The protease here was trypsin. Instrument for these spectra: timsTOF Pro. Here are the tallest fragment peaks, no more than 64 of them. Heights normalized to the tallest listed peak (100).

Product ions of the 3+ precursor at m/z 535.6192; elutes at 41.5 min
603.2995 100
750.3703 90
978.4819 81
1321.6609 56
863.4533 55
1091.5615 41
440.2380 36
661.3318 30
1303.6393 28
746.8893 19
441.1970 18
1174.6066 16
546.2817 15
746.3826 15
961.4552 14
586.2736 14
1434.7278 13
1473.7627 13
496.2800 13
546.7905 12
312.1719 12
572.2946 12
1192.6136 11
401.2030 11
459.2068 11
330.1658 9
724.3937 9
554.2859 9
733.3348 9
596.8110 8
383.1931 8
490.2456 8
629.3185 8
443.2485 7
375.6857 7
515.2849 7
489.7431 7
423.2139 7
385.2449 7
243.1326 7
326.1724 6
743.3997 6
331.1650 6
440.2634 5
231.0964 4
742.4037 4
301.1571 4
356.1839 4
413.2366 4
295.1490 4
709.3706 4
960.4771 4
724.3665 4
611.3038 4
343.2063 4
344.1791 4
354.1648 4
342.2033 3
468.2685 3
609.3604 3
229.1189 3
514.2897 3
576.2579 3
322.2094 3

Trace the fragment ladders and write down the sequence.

For precursor m/z 535.6192 and charge 3+: neutral mass 1603.836 Da.

y series (read from the C-terminus; start 19.018, water plus a proton):
y ion 440.2380: +421.2202 = residues left unassigned
y ion 603.2995: +163.0615 = Y
y ion 750.3703: +147.0708 = F
y ion 863.4533: +113.0830 = L/I
y ion 978.4819: +115.0286 = D
y ion 1091.5615: +113.0796 = L/I
y ion 1192.6136: +101.0521 = T
y ion 1321.6609: +129.0473 = E
y ion 1434.7278: +113.0669 = L/I
End of the y ladder to MH+: 170.12 = a gap (could be A + V, or G + L/I, in either order)

Stepping through the b ions from the N-terminus, beginning from a proton (1.007):
b ion 413.2366: +412.2293 = residues left unassigned
b ion 514.2897: +101.0531 = T
b ion 742.4037: +228.1140 = a gap (could be D + L/I, or E + V, in either order)

Partial sequence: [170.12 Da]LETLDLFY[421.2202 Da]. Each L may be isoleucine.

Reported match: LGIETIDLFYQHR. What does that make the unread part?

170.12 Da is LG, whose residues add up to 170.106.
421.2202 Da is QHR, whose residues add up to 421.219.
Peptide mass: 1603.836 Da (calculated).

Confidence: 99%
Ion assignments: 440.2380 = y3, 603.2995 = y4, 750.3703 = y5, 375.6857 = y5 2+, 863.4533 = y6, 978.4819 = y7, 489.7431 = y7 2+, 1091.5615 = y8, 546.2817 = y8 2+, 1192.6136 = y9, 596.8110 = y9 2+, 1321.6609 = y10, 661.3318 = y10 2+, 1434.7278 = y11, 746.3826 = y12 2+, 413.2366 = b4, 514.2897 = b5, 742.4037 = b7, 295.1490 = y2-NH3, 423.2139 = y3-NH3, 586.2736 = y4-NH3, 733.3348 = y5-NH3, 960.4771 = y7-H2O, 961.4552 = y7-NH3, 1174.6066 = y9-H2O, 1303.6393 = y10-H2O, 709.3706 = y11-NH3 2+, 1473.7627 = y12-H2O, 496.2800 = b5-H2O, 609.3604 = b6-H2O, 724.3937 = b7-H2O, 385.2449 = a4, 229.1189 = internal ID, 231.0964 = internal ET, 243.1326 = internal IE, 326.1724 = internal IET-H2O, 330.1658 = internal TID, 342.2033 = internal IDL, 344.1791 = internal IET, 401.2030 = internal GIET, 443.2485 = internal TIDL, 459.2068 = internal ETID, 576.2579 = internal FYQH, 490.2456 = y7 2+ isotope, 746.8893 = y12 2+ isotope